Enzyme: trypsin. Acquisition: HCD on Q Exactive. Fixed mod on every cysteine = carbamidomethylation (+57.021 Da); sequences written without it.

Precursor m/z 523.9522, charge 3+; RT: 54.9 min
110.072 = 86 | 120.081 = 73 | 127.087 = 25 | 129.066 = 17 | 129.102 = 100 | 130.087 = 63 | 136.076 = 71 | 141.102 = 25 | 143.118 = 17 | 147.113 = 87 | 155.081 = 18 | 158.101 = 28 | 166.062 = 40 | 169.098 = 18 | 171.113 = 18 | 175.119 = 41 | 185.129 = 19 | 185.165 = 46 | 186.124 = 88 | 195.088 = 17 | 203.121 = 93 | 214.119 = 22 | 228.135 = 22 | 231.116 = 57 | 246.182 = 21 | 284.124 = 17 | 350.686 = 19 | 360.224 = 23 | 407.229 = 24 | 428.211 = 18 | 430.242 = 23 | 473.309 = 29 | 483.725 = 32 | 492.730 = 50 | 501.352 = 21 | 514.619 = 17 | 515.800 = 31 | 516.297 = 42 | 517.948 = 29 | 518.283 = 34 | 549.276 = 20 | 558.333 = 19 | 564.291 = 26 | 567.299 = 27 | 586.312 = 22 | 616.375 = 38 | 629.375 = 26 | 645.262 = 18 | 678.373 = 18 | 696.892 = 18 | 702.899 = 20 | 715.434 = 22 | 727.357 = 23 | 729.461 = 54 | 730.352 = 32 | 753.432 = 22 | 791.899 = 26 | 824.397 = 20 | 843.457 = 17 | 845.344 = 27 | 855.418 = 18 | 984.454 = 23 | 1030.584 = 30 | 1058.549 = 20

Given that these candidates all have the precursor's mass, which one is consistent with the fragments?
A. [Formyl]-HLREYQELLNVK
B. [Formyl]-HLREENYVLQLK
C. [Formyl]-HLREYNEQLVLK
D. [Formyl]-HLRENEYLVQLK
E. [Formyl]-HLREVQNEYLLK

It is A, [Formyl]-HLREYQELLNVK. Matched fragment ions of the b and y series: 14 for A, 4 for B, 6 for C, 4 for D and 4 for E.

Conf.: 85%
Labelled peaks:
- imm(H), 110.072
- y1-H2O, 129.102
- y1-NH3, 130.087
- imm(Y), 136.076
- y1, 147.113
- b1, 166.062
- y2, 246.182
- y3, 360.224
- b6^2, 428.211
- y4, 473.309
- b7-H2O^2, 483.725
- b7^2, 492.730
- precursor-H2O^3, 517.948
- precursor-NH3^3, 518.283
- b8^2, 549.276
- b4, 564.291
- y11^2, 702.899
- y6, 715.434
- b5, 727.357
- b6, 855.418
- b7, 984.454